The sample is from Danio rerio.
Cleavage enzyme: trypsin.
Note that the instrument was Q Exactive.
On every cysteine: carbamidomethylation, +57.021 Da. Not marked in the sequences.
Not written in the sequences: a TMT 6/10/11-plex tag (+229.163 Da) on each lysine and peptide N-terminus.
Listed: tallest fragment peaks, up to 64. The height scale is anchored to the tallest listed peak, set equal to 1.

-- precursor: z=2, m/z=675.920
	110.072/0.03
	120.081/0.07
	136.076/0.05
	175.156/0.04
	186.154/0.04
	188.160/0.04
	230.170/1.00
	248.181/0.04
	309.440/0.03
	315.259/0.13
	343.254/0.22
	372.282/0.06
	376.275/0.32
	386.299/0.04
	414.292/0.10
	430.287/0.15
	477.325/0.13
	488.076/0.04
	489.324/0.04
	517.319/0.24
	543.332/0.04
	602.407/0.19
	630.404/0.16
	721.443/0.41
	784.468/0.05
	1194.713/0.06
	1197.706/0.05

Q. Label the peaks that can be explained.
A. 376.275 y1, 477.325 y2, 721.443 y4, 343.254 b1, 430.287 b2, 517.319 b3, 630.404 b4, 315.259 a1, 489.324 a3, 602.407 a4, 120.081 imm(F), 230.170 tag ion

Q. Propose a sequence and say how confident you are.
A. LSSLPFTK (secure, 99%)

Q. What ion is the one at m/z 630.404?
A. m/z: 630.404 | Ion: b4 | Description: the first 4 residues (LSSL), charge 1+

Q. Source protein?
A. Nuclear transport factor 2 isoform X1 (nutf2, A0AC58HTA0), residues 56 to 63.

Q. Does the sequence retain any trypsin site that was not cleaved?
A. It has none.